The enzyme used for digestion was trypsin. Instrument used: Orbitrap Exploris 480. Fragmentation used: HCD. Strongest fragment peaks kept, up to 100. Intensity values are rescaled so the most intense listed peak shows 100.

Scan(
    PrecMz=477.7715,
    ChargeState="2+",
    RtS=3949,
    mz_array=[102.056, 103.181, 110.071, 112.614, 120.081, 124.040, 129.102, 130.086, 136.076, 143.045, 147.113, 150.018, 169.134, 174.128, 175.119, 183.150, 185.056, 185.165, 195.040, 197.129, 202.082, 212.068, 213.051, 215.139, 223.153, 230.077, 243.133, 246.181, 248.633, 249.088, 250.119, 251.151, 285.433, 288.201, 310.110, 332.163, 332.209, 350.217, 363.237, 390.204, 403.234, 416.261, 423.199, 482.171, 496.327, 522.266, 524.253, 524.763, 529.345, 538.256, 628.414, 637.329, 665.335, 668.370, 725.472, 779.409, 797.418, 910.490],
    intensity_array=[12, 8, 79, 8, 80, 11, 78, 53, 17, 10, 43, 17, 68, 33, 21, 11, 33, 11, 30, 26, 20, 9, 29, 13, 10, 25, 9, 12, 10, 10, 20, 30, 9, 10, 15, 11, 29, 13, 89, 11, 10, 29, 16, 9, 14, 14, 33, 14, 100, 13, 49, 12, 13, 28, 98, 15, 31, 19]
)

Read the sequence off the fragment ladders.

The precursor sits at m/z 477.7715 with charge 2+, so the neutral mass is 953.528 Da.

The y ladder begins at 19.018 (water plus a proton) and is read from the C-terminus:
y1 175.119: +156.101 = R
y2 288.201: +113.082 = L/I
y3 416.261: +128.060 = Q
y4 529.345: +113.084 = L/I
y5 628.414: +99.069 = V
y6 725.472: +97.058 = P
Step from the final y ion to the whole peptide (MH+): 229.06 = a mass that would fit D + N

Combined: [229.06 Da]PVLQLR. These steps give only the mass of each gap. Read L as L or I.

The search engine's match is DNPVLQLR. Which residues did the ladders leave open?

Gap 229.06 -> DN (229.070)
Calculated mass 953.529 Da; observed 953.528 Da.

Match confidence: near certain
Explained peaks:
- y4, 529.345
- y6, 725.472
- y6²⁺, 363.237
- y5, 628.414
- y3, 416.261
- b2-NH3, 213.051
- b2, 230.077
- y1, 175.119
- a2, 202.082
- y2, 288.201
- b2-H2O, 212.068